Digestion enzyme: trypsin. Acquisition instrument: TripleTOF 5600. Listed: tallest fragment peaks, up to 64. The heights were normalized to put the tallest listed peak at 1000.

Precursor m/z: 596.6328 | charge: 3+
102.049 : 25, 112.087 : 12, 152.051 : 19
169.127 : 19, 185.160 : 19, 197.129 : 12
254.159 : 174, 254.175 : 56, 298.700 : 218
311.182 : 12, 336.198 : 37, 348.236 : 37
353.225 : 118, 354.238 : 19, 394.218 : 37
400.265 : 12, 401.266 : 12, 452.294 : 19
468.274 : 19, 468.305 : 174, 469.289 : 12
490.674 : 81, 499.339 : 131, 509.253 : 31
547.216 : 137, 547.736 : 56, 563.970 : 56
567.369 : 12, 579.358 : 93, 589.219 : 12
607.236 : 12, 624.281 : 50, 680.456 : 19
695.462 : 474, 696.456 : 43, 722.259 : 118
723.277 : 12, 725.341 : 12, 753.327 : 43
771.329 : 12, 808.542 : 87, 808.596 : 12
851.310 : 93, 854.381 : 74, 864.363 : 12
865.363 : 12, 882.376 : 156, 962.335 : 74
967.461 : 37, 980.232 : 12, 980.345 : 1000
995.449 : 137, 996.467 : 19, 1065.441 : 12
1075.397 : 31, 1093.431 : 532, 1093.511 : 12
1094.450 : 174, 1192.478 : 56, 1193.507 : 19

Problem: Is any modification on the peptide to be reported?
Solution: Yes. Mods: phosphorylation on T4.

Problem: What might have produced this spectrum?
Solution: RPGT[+79.9663]DDEEIVPVRPK - 99%

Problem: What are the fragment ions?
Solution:
112.087 imm. R-NH3
197.129 int VP
254.159 b2
298.700 y5++
311.182 b3
348.236 y6++
394.218 b4-H3PO4
400.265 y3
469.289 y8++
490.674 b8++
499.339 y4
509.253 b5-H3PO4
547.216 b9++
563.970 p-H3PO4+++
579.358 y5-NH3
589.219 b5-H2O
607.236 b5
624.281 b6-H3PO4
695.462 y6
722.259 b6
753.327 b7-H3PO4
808.542 y7
851.310 b7
882.376 b8-H3PO4
962.335 b8-H2O
980.345 b8
995.449 b9-H3PO4
1075.397 b9-H2O
1093.431 b9
1192.478 b10